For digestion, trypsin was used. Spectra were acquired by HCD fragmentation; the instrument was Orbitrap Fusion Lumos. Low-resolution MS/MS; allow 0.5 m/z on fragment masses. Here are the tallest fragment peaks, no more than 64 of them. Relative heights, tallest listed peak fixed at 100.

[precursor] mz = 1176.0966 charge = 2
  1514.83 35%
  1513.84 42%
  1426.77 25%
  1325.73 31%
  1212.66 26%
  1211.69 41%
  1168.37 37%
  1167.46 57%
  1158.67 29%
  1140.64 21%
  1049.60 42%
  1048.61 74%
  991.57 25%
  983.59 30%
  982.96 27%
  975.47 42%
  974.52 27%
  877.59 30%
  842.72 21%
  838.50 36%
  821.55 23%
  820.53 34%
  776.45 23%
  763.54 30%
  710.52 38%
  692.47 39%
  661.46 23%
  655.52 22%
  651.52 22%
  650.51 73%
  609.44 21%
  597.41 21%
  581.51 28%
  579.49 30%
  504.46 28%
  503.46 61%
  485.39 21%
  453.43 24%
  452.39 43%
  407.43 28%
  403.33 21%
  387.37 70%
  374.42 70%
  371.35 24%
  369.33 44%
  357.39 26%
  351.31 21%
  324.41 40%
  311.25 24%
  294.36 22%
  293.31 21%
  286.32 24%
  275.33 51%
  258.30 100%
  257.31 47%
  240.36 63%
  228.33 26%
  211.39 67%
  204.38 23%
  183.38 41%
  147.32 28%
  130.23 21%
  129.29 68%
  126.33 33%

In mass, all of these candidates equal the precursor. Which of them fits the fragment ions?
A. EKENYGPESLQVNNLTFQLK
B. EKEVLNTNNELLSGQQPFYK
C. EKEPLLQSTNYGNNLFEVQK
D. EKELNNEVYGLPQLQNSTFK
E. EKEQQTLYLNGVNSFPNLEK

Option C: EKEPLLQSTNYGNNLFEVQK. Totals of matched b and y ions: 4 for A, 5 for B, 21 for C, 6 for D and 6 for E.

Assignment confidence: very strong, 99%
Explained peaks: 147.32 [y1] | 275.33 [y2] | 374.42 [y3] | 503.46 [y4] | 650.51 [y5] | 763.54 [y6] | 877.59 [y7] | 991.57 [y8] | 1048.61 [y9] | 1211.69 [y10] | 1325.73 [y11] | 1426.77 [y12] | 1513.84 [y13] | 258.30 [b2] | 387.37 [b3] | 597.41 [b5] | 710.52 [b6] | 838.50 [b7] | 1140.64 [b10] | 129.29 [y1-H2O] | 257.31 [y2-H2O] | 357.39 [y3-NH3] | 485.39 [y4-H2O] | 240.36 [b2-H2O] | 369.33 [b3-H2O] | 579.49 [b5-H2O] | 692.47 [b6-H2O] | 820.53 [b7-H2O] | 1167.46 [prec-H2O^2+] | 651.52 [y5 iso1] | 1049.60 [y9 iso1] | 1212.66 [y10 iso1] | 1514.83 [y13 iso1]